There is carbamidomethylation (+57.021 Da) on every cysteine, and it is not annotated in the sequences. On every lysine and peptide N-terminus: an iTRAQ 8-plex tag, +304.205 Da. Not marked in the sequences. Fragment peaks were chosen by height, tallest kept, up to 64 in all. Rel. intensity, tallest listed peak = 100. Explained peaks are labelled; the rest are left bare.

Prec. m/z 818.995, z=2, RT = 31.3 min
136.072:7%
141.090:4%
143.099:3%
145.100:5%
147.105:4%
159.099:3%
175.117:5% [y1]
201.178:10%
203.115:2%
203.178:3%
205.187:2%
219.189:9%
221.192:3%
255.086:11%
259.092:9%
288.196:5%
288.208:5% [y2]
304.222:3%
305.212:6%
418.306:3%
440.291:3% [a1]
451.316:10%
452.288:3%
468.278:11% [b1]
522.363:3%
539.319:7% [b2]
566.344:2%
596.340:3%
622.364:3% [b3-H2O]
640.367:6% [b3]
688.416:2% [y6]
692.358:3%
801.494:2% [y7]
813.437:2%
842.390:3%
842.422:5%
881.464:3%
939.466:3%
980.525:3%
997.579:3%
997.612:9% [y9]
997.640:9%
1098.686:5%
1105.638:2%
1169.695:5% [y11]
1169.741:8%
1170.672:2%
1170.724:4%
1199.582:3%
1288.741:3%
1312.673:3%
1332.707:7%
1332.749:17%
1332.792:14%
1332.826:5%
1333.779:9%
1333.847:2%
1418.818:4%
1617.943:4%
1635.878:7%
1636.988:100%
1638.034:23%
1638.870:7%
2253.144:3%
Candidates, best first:
* YATPVLLSAEIR: fairly confident
Mods: only the fixed ones
Share of listed intensity explained: 14%
Cleavages seen: 7 of 11
Source protein: Uncharacterized protein (Ahy_A07g037359, A0A445CIH8)
Measured neutral mass: 1635.975 Da
Stretches of unproven order: P4-V5, L7-E10

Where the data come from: Species sampled: Arachis hypogaea. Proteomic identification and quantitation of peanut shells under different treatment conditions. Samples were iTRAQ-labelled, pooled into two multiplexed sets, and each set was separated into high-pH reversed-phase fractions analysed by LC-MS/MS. The sample: run type: fraction series; material: shell; extract: high-pH reversed-phase peptide fraction; itraq channels: mixed treatment conditions. Enzyme: trypsin. The data come from TripleTOF 5600.